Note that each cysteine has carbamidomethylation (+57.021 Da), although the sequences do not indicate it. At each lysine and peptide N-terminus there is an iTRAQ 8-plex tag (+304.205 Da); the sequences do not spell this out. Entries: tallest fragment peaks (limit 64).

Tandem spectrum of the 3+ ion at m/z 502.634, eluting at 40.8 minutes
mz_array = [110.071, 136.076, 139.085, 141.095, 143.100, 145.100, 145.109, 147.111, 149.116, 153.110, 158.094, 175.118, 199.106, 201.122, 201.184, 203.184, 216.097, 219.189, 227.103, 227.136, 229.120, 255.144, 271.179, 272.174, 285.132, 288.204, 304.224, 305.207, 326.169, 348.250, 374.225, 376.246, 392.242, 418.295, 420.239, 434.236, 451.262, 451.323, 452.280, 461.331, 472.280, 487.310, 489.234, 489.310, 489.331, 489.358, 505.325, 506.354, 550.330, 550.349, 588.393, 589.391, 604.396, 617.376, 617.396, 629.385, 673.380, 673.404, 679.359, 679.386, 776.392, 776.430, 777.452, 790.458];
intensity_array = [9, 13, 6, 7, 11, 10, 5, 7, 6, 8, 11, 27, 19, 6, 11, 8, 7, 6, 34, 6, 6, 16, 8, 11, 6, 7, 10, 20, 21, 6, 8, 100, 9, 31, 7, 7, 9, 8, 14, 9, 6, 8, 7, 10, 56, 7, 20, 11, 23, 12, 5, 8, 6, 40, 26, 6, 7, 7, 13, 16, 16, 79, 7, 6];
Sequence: ALQIPEVYLR (confident, 99%)
Modified residues: only the fixed ones | Formula: C63[13C]7H116N17[15N]O18 | Share of listed intensity explained: 52% | Bonds covered: 9 of 9 | Stretches of unproven order: none
Peaks accounted for: immonium Y at 136.076; y(1)-NH3 at 158.094; y(1) at 175.118; internal-PE-CO at 199.106; internal-PE at 227.103; y(2)-NH3 at 271.179; y(2) at 288.204; internal-PEV at 326.169; a(1) at 348.250; b(1) at 376.246; y(3)-NH3 at 434.236; y(3) at 451.262; a(2) at 461.331; internal-PEVY at 489.234; b(2) at 489.331; y(4) at 550.330; a(3) at 589.391; b(3) at 617.396; y(5) at 679.386; y(6) at 776.430

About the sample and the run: Sample origin: Felis catus. Sample conditions: time: 7 days post-infection. Enzyme: trypsin. Acquired on TripleTOF 5600.